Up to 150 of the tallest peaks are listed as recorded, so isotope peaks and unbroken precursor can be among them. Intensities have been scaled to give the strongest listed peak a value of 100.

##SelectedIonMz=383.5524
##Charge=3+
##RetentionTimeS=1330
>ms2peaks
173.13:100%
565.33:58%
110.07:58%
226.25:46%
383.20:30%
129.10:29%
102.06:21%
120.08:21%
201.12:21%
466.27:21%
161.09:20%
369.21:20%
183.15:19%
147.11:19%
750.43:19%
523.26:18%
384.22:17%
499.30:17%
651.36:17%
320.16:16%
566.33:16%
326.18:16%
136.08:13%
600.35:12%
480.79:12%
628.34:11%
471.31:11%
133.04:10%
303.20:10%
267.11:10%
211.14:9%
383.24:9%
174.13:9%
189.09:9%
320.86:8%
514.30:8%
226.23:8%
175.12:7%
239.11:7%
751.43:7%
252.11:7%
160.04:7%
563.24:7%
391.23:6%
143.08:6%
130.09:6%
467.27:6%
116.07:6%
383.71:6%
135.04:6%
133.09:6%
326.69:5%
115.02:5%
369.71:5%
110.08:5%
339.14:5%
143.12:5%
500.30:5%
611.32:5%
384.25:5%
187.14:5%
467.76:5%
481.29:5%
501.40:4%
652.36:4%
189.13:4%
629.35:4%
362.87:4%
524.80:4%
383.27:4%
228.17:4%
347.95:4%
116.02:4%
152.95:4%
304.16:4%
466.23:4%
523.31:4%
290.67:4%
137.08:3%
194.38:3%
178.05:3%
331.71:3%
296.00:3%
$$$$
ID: TSPIVKSFNR - 80%
Precursor neutral mass: 1147.635 Da
What each peak is: 120.08 Imm-F, 161.09 a2, 175.12 y1, 189.09 b2, 320.86 y8(3+), 326.18 y5(2+), 326.69 y5(2+) isotope, 480.79 y8(2+), 481.29 y8(2+) isotope, 523.26 y4, 651.36 y5, 652.36 y5 isotope, 750.43 y6, 751.43 y6 isotope

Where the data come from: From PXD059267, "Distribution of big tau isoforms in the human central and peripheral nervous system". The sample derives from Homo sapiens. Tissue homogenates; tau immunoprecipitated with antibody cocktail, reduced/alkylated, on-bead trypsin digestion, HLB desalting; nanoLC C18 (HSS T3) 55 min gradient on Orbitrap Exploris 480, positive mode DDA with HCD. Enzyme used for proteolysis: trypsin. Fragmentation: HCD; instrument: Orbitrap Exploris 480.